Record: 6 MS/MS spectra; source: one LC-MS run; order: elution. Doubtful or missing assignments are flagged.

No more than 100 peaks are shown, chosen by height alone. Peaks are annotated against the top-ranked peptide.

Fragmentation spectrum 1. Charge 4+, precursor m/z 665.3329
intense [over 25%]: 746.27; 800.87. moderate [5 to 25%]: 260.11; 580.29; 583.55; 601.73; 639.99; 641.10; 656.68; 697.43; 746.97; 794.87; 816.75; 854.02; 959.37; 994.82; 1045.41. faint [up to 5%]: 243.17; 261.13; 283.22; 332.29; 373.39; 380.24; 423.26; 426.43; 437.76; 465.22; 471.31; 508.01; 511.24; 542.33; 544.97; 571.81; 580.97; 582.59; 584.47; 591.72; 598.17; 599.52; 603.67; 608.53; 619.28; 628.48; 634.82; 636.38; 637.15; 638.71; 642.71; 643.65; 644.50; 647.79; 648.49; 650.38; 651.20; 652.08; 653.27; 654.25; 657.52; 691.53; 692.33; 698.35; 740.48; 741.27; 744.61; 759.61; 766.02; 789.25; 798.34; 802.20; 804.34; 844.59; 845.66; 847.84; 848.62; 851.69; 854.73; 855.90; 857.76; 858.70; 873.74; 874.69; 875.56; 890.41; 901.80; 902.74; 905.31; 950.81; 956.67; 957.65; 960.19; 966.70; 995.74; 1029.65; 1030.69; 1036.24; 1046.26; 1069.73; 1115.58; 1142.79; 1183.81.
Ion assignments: y9++ at 583.55 | y13++ at 816.75 | y13+++ at 544.97 | y15++ at 901.80 | y16++ at 959.37 | y16+++ at 639.99 | y17++ at 994.82 | y18++ at 1045.41 | y19+++ at 746.27 | y20+++ at 800.87 | y21+++ at 854.02 | b2 at 260.11 | b3 at 423.26 | y11++ or y18+++ at 697.43 | y20-NH3+++ or y20-H2O+++ at 794.87
Peptide: VC(+57.02)YFTAN(+0.98)GITHIDYKDTELLKR 70% or something else 30%

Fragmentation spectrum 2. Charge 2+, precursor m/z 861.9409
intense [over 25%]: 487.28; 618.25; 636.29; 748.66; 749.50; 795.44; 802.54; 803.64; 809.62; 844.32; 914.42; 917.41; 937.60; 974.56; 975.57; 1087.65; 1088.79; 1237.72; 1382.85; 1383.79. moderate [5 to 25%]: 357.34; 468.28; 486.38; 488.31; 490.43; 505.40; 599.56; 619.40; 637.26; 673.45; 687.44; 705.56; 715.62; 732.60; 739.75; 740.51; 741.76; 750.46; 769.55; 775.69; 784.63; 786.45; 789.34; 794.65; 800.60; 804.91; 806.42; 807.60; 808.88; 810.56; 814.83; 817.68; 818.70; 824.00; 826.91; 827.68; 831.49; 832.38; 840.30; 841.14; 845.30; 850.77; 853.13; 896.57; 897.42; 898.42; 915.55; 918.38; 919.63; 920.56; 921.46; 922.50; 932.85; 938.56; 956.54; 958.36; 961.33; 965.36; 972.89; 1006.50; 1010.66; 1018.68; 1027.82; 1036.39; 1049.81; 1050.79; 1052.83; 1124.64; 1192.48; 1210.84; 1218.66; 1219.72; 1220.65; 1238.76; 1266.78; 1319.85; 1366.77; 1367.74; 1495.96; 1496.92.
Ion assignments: y4 at 490.43 | y6 at 705.56 | y7 at 802.54 | y8 at 917.41 | y9 at 974.56 | y10 at 1087.65 | y11 at 1218.66 | y12 at 1319.85 | b4 at 505.40 | b5 at 636.29 | b7 at 806.42 | b8 at 921.46 | b9 at 1018.68 | y6-H2O at 687.44 | y9-H2O at 956.54 | b4-H2O at 487.28 | y5 or b5-H2O at 618.25 | p-H2O++ at 853.13 | b4-H2O isotope at 488.31 | b5 isotope at 637.26 | y7 isotope at 803.64 | y8 isotope at 918.38 | b8 isotope at 922.50 | y9 isotope at 975.57 | y10 isotope at 1088.79 | y11 isotope at 1219.72
Peptide: (+26.02)-ITYTMIGDPSQTITR 85% or something else 15%
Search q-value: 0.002

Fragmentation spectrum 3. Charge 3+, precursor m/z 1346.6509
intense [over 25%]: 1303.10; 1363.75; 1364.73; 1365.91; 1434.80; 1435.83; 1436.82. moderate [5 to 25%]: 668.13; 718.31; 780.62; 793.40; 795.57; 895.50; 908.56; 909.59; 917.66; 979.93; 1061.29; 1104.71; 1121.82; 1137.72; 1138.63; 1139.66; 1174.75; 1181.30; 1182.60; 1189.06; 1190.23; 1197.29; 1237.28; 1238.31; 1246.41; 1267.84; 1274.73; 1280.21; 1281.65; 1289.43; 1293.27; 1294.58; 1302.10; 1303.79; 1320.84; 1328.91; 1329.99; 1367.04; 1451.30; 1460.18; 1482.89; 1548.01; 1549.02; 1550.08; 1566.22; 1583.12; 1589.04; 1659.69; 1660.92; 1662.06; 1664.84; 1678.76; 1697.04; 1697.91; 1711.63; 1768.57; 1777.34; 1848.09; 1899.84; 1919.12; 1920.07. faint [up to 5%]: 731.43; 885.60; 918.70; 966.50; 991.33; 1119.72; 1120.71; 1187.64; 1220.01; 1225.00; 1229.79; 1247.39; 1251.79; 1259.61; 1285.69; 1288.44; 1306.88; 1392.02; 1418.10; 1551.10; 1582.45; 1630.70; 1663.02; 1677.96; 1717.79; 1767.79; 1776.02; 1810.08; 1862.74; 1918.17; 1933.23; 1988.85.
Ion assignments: y7 at 731.43 | y9 at 917.66 | y11 at 1137.72 | y13 at 1363.75 | y14 at 1434.80 | y15 at 1548.01 | y17 at 1776.02 | y27++ at 1460.18 | b6 at 780.62 | b7 at 908.56 | b14 at 1717.79 | b16 at 1918.17 | y11-NH3 at 1120.71 | b23-H2O++ or b11-NH3 at 1328.91 | b7 isotope at 909.59 | y9 isotope at 918.70 | y11 isotope at 1138.63 | y14 isotope at 1435.83 | y15 isotope at 1549.02
Peptide: IKPFYMQPNPENEETVLC(+57.02)ADLIAPEGYGEIIGGSER via the M+1 peak 70% or IKPFYMQPNPEN(+0.98)EETVLC(+57.02)ADLIAPEGYGEIIGGSER 15% or IKPFYMQPN(+0.98)PENEETVLC(+57.02)ADLIAPEGYGEIIGGSER 5%
A deamidated peptide is hard to tell from a heavier isotope of the unmodified one.

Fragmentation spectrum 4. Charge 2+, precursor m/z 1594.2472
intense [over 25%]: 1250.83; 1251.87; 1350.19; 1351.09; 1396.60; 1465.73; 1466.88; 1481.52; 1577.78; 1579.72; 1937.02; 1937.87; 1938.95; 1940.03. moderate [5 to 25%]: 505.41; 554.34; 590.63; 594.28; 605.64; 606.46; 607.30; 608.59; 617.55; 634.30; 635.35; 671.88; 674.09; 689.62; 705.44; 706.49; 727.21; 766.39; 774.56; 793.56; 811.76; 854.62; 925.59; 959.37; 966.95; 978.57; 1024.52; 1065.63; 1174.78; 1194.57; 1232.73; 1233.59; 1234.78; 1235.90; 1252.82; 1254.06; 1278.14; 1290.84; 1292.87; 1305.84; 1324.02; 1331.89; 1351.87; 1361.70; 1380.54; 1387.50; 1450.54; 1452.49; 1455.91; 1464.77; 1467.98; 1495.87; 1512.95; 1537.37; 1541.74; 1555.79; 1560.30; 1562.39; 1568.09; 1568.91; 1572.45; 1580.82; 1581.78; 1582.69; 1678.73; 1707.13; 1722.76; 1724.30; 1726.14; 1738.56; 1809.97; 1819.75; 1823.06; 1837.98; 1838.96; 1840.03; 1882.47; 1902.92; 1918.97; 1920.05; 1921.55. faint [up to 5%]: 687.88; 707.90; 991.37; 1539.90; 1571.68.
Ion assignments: y5 at 505.41 | y6 at 634.30 | y11 at 1250.83 | y13 at 1464.77 | y14 at 1579.72 | y18 at 1937.02 | b6 at 635.35 | b8 at 793.56 | b12 at 1251.87 | b18 at 1838.96 | b19 at 1937.87 | y18-H2O at 1918.97 | b6-H2O at 617.55 | b7-NH3 at 689.62 | b12-NH3 at 1234.78 | b13-H2O at 1290.84 | b14-H2O at 1361.70 | y11-H2O or y23-H2O++ at 1232.73 | b12 isotope at 1252.82 | y14 isotope at 1580.82 | b18 isotope at 1840.03 | b19 isotope at 1938.95
Peptide: N(+0.98)LGIHVASPVFDGANDDDVWSTIEEAGMAR 90%

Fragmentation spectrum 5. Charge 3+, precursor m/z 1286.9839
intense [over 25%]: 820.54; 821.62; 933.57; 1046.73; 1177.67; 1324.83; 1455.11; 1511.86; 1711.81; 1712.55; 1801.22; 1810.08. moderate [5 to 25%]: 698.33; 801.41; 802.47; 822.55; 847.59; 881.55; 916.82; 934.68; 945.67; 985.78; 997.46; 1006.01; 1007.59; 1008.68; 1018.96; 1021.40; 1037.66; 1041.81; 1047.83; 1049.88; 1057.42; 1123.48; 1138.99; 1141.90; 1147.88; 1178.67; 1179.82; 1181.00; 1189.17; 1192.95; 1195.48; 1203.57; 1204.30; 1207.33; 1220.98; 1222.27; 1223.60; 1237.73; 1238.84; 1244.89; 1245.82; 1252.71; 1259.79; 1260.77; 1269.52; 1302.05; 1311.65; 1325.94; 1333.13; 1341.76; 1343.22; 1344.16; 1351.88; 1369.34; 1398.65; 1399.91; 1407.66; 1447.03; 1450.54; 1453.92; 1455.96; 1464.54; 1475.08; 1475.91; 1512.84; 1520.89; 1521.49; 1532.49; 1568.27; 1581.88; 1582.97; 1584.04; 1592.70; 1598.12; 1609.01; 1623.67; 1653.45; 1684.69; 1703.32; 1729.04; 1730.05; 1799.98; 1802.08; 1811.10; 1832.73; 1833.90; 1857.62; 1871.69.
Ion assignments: y8 at 820.54 | y9 at 933.57 | y10 at 1046.73 | y11 at 1177.67 | y12 at 1324.83 | y13 at 1453.92 | y14 at 1582.97 | y15 at 1730.05 | y18++ at 1006.01 | y19++ at 1041.81 | y25++ at 1311.65 | y28++ at 1475.08 | y32++ at 1711.81 | b11 at 1237.73 | b13 at 1351.88 | b25++ at 1341.76 | y23-H2O++ at 1245.82 | b9-NH3 at 1007.59 | y8 isotope at 821.62 | y9 isotope at 934.68 | b9-NH3 isotope at 1008.68 | y10 isotope at 1047.83 | y11 isotope at 1178.67 | b11 isotope at 1238.84 | y12 isotope at 1325.94 | y14 isotope at 1584.04
Peptide: QLPVPMMNIVNGGSHSDAPIAFQ(+0.98)EFMILPVGATTFK 40% or QLPVPMMNIVN(+0.98)GGSHSDAPIAFQEFMILPVGATTFK 40% or something else 20%
These differ only in where the modification sits.

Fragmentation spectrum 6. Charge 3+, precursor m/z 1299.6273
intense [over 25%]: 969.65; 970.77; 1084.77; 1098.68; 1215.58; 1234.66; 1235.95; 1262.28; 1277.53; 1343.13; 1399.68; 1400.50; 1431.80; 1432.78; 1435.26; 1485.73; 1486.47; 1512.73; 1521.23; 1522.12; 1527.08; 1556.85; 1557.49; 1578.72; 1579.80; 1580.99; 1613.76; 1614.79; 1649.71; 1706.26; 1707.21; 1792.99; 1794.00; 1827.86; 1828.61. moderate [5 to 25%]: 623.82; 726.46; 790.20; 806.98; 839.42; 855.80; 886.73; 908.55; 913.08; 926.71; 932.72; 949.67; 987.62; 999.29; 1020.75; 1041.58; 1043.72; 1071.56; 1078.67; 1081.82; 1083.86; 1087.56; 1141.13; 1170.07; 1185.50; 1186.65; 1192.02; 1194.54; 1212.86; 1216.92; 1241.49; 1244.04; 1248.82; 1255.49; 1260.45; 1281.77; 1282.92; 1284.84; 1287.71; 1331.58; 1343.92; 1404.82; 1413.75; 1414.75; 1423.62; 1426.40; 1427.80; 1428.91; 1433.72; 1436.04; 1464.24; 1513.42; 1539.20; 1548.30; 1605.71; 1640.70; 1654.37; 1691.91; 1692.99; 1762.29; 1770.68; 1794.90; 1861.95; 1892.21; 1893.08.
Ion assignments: y5 at 726.46 | y11 at 1432.78 | y12 at 1579.80 | y14 at 1794.00 | y16++ at 1020.75 | y17++ at 1084.77 | y23++ at 1399.68 | y24++ at 1435.26 | y25++ at 1485.73 | y27++ at 1556.85 | y28++ at 1613.76 | y29++ at 1649.71 | y30++ at 1706.26 | y32++ at 1827.86 | y33++ at 1892.21 | b9 at 926.71 | b11 at 1098.68 | b14 at 1427.80 | b15 at 1527.08 | b9-H2O at 908.55 | b8 or y6 at 855.80 | y26++ or b28++ at 1521.23 | b14 isotope at 1428.91 | y11 isotope at 1433.72 | y12 isotope at 1580.99 | y14 isotope at 1794.90
Peptide: IKNENANAATALTDVTTQFVTIFESMDN(+0.98)EYMKER via the M+1 peak 50% or IKNENANAATALTDVTTQ(+0.98)FVTIFESMDNEYMKER via the M+1 peak 40%

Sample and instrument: Material from Staphylococcus aureus subsp. aureus str. Newman was analysed. Recorded for this sample: strain: Newman; material: cells; medium: chemically defined medium without methionine; treatment: methionine addition after methionine deprivation; dose: 10 mM methionine; time: 240 min after methionine addition; method: Orbitrap Elite, label-free. The proteins underwent trypsin digestion. For these spectra the fragmentation method was CID. Fragments were measured at unit resolution, so match them within 0.5 m/z.